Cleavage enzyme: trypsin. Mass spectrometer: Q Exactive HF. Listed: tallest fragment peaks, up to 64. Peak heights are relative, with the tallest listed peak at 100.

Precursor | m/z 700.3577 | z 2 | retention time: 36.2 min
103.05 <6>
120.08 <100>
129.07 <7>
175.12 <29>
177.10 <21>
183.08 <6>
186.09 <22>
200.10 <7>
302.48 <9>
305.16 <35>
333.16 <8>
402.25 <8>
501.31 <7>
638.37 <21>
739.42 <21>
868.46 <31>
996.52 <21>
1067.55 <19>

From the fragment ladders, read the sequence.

At charge 2+, a precursor m/z of 700.3577 gives a neutral mass of 1398.701 Da.

The y ladder begins at 19.018 (water plus a proton) and is read from the C-terminus:
y1 175.12: +156.10 = R
y3 402.25: +227.13 = a gap consistent with A + R, or L/I + N, or Q + V
y4 501.31: +99.06 = V
y5 638.37: +137.06 = H
y6 739.42: +101.05 = T
y7 868.46: +129.04 = E
y8 996.52: +128.06 = Q
y9 1067.55: +71.03 = A
Interval from the last y ion to the full peptide (MH+): 332.16 = a stretch of undetermined residues

b-ion ladder, read starting at the N-terminus, from a single proton (1.007):
b? 129.07: +128.06 = a gap consistent with Q, or A + G
b? 186.09: +57.02 = G
b? 333.16: +147.07 = F

Reading, N- to C-terminus: [gap 128.06]GFAQETHV[gap 227.13]R (unresolved stretches are given as masses).

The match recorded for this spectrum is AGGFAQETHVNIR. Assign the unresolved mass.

128.06 Da is AG, whose residues add up to 128.059.
227.13 Da is NI, whose residues add up to 227.127.
Total: 1398.700 Da calculated, 1398.701 Da from the precursor.

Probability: 99%
Peak assignments: 120.08 -> Imm-F, 129.07 -> b2+, 175.12 -> y1+, 186.09 -> b3+, 200.10 -> internal AQ, 305.16 -> a4+, 333.16 -> b4+, 402.25 -> y3+, 501.31 -> y4+, 638.37 -> y5+, 739.42 -> y6+, 868.46 -> y7+, 996.52 -> y8+, 1067.55 -> y9+